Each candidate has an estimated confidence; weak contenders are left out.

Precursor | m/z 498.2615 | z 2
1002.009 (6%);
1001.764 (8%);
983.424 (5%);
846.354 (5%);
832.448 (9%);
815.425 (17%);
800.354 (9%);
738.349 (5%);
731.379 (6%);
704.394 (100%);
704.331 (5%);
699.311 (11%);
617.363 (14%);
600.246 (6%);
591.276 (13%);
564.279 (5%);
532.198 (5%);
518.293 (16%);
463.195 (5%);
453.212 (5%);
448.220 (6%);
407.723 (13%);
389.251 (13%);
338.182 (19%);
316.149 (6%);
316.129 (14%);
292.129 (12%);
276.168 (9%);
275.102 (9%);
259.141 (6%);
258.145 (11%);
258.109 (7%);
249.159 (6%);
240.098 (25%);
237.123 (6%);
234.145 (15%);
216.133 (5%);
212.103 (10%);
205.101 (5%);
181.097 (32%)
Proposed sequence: YQSVEITR
Estimated confidence: 0.99
Alternative assignments: none
Modified residues: none | Formula: C43H70N12O15 | Mass error: +0.1 ppm | Explained intensity: 46% | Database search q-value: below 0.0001 | Protein match: Periplasmic heavy metal sensor (CT0276, Q8KFP6) | Protein positions: 14-21 | Organism: Chlorobaculum tepidum | Neutral mass: 994.508 Da | Order taken from the database: T7-R8
Ions assigned: 259.141 (y2-NH3), 275.102 (b2-NH3), 276.168 (y2), 292.129 (b2), 316.149 (internal SVE), 389.251 (y3), 407.723 (y7-H2O^2+), 518.293 (y4), 617.363 (y5), 704.394 (y6), 815.425 (y7-NH3), 832.448 (y7)

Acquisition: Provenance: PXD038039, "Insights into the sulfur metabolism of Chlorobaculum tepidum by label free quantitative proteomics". Sample organism: Chlorobaculum tepidum TLS. The sample: material: whole cell lysate; time: 40 hours post incubation. The proteins were cleaved with trypsin. Fragmentation method: HCD.